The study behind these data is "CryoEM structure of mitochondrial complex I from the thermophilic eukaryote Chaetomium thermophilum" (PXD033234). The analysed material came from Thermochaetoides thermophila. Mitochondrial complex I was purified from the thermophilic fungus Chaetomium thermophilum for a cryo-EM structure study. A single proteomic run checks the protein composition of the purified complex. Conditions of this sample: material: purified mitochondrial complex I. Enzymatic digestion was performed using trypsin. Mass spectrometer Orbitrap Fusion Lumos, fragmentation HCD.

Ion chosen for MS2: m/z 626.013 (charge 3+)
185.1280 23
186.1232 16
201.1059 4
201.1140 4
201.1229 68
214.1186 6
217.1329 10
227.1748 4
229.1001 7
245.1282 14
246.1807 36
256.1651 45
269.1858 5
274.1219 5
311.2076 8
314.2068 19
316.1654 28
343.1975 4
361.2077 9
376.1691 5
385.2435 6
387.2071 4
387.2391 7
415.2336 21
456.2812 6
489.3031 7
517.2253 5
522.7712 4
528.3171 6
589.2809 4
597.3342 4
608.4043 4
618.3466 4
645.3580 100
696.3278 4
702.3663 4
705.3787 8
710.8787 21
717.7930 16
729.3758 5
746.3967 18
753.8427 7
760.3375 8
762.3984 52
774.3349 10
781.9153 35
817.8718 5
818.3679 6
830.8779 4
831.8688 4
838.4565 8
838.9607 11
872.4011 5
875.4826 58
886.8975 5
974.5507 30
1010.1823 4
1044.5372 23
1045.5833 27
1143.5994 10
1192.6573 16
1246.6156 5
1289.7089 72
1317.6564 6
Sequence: SLIAAMPFAVIGSEKDVK - 0.99
PTMs: none | Molecular formula: C85H142N20O25S | Theoretical neutral mass: 1875.0176 Da | Intensity explained: 80% | Cleavages seen: 15 of 17 | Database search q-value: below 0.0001 | Taxon: Chaetomium thermophilum | Neutral mass: 1875.017 Da | Order not shown by the fragments: S1-L2, V17-K18
Peaks accounted for: 185.1280 internal-IA, 201.1059 internal-MP-CO, 201.1229 b2, 217.1329 internal-PF-CO, 227.1748 internal-LI, 229.1001 internal-MP, 245.1282 internal-PF, 246.1807 y2, 256.1651 internal-IAA, 274.1219 internal-AAM, 314.2068 b3, 316.1654 internal-PFA, 343.1975 y3-H2O, 361.2077 y3, 376.1691 internal-MPF, 385.2435 b4, 387.2071 internal-IAAM, 415.2336 internal-PFAV, 456.2812 b5, 489.3031 y4, 528.3171 internal-PFAVI, 618.3466 y5, 645.3580 y12++, 702.3663 y13-NH3++, 705.3787 y6, 710.8787 y13++, 746.3967 y14++, 762.3984 y7, 781.9153 y15++, 838.4565 y16++, 838.9607 y16++ 13C, 875.4826 y8, 974.5507 y9, 1045.5833 y10, 1192.6573 y11, 1289.7089 y12